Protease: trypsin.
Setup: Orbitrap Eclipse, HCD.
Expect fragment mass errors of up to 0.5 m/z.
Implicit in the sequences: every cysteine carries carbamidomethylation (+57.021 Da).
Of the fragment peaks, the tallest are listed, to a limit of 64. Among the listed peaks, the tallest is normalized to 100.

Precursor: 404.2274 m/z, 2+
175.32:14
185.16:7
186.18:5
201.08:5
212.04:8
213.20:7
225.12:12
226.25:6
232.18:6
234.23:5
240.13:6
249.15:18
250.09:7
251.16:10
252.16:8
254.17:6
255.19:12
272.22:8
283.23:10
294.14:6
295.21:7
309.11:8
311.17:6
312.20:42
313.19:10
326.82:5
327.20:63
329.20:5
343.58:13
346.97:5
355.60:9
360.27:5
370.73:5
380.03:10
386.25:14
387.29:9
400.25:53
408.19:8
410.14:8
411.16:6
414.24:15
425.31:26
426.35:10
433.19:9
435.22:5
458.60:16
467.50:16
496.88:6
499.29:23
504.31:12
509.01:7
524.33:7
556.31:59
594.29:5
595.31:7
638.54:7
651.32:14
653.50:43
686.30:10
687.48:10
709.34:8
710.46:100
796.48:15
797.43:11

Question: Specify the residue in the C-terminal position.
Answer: That is arginine (R).

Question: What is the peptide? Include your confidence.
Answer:
1. PGPGVGAPR | 0.99

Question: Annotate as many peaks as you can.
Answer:
- y8, 710.46
- y7(2+), 327.20
- y6, 556.31
- y4, 400.25
- y7, 653.50
- y5, 499.29
- y1, 175.32
- y2-NH3, 255.19
- b4, 309.11
- b5, 408.19
- y2, 272.22
- y2-H2O, 254.17
- b3-H2O, 234.23

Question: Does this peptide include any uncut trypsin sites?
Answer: None were missed.

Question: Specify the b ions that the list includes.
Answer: b4 and b5.